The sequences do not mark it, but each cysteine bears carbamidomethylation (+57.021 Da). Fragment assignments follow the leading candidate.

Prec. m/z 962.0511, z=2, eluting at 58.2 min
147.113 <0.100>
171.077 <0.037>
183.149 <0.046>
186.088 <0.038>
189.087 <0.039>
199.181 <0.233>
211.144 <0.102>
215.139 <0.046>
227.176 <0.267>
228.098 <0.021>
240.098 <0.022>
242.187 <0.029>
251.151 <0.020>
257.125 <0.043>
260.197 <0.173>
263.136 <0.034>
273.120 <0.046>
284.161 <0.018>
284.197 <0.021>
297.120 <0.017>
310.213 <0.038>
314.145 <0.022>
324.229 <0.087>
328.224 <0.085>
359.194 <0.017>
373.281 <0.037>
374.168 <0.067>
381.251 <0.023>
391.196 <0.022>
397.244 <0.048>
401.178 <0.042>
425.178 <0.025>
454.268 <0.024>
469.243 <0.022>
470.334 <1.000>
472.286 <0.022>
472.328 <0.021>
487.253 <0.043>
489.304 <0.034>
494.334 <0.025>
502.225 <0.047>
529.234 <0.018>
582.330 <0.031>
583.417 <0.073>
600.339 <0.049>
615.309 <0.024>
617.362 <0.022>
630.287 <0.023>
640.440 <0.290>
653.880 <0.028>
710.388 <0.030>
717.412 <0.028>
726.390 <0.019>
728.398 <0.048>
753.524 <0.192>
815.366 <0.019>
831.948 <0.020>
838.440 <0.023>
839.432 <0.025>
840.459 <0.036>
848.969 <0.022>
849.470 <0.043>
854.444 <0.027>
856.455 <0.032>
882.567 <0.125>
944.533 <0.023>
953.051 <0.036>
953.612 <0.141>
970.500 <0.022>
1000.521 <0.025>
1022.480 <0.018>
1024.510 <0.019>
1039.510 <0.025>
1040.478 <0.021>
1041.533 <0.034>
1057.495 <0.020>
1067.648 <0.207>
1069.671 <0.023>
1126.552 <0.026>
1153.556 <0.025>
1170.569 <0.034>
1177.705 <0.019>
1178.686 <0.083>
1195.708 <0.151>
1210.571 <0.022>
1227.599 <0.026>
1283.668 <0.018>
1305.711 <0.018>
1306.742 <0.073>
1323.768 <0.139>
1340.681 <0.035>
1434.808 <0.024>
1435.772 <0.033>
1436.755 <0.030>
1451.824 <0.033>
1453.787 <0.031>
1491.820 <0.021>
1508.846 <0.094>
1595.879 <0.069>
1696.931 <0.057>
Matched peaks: y1 = 147.113 | y2 = 260.197 | y3 = 373.281 | y4 = 470.334 | y5 = 583.417 | y6 = 640.440 | y7 = 753.524 | y8 = 882.567 | y9 = 953.612 | y10 = 1067.648 | y11 = 1195.708 | y12 = 1323.768 | y13 = 1451.824 | y14 = 1508.846 | y15 = 1595.879 | y16 = 1696.931 | y16^2 = 848.969 | b2 = 227.176 | b3 = 328.224 | b6 = 600.339 | b7 = 728.398 | b8 = 856.455 | b9 = 970.500 | b10 = 1041.533 | b11 = 1170.569 | b12 = 1283.668 | b13 = 1340.681 | y2-H2O = 242.187 | y11-H2O = 1177.705 | y11-NH3 = 1178.686 | y12-NH3 = 1306.742 | y12-NH3^2 = 653.880 | y13-NH3 = 1434.808 | y13-H2O^2 = 717.412 | y14-NH3 = 1491.820 | y16-NH3^2 = 840.459 | b3-H2O = 310.213 | b4-H2O = 397.244 | b5-H2O = 454.268 | b6-H2O = 582.330 | b7-H2O = 710.388 | b8-H2O = 838.440 | b8-NH3 = 839.432 | b10-NH3 = 1024.510 | b11-NH3 = 1153.556 | a2 = 199.181 | p-H2O^2 = 953.051 | internal TS-H2O = 171.077 | internal LP-CO = 183.149 | internal GQ = 186.088 | internal TS = 189.087 | internal LP = 211.144 | internal LT = 215.139 | internal QQ = 257.125 | internal SGQ = 273.120 | internal LGL = 284.197 | internal GQQ = 314.145 | internal LPL = 324.229 | internal LTSG = 359.194 | internal TSGQ = 374.168 | internal LGLP = 381.251 | internal SGQQ = 401.178 | y16^2+i = 849.470
Best match: ILTSGQQQNAELGLPLLK
Certainty: 99%
Modifications: none | Chemical formula: C85H147N23O27 | Calculated mass: 1922.0837 Da | Mass error: +2.1 ppm | Intensity explained: 85% | Bond coverage: 16 of 17 | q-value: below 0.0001 | From protein: PF03932 family protein CutC (cutC, Q7N557) | Residues whose order the peaks leave open: none

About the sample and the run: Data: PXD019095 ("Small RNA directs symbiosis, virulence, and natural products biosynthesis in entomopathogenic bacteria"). Source organism: Photorhabdus laumondii. Enzymatic digestion was performed using trypsin. MS/MS acquired on Q Exactive.